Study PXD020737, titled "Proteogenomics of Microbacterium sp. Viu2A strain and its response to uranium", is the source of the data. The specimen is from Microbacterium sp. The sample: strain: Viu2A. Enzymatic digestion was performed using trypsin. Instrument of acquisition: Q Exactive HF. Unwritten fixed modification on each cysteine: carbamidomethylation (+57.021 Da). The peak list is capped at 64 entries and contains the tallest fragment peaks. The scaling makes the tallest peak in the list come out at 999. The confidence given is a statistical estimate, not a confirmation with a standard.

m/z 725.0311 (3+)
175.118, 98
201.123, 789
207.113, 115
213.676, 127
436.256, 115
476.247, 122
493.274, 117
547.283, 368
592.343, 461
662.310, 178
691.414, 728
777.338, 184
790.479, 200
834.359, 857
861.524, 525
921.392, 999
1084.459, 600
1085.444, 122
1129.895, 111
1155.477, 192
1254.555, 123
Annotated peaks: 175.118 y1 +R, 476.247 y4 +ETA, 547.283 y5 +A, 662.310 y6 +D, 777.338 y7 +D, 834.359 y8 +G, 921.392 y9 +S, 1084.459 y10 +Y, 1254.555 y12 +VA, 201.123 a2, 436.256 internal-LPPQ, 493.274 internal-PPQIG, 592.343 internal-PPQIGV
Ranked matches:
  DLPPQIGVVVAYSGDDAETAR, 0.85
  DLPPQVGVVLAYSGDDAETAR, 0.15
The fragments do not clearly separate these candidates.
Mods: none
Formula: C94H149N25O34
Cleavages seen: 9 of 20
Protein: Translation elongation factor Ts (tsf, A0ACD4B1G6)
Location: 159-179
Neutral mass: 2172.071 Da
Stretches of unproven order: D1-V9, V10-A11, E18-A20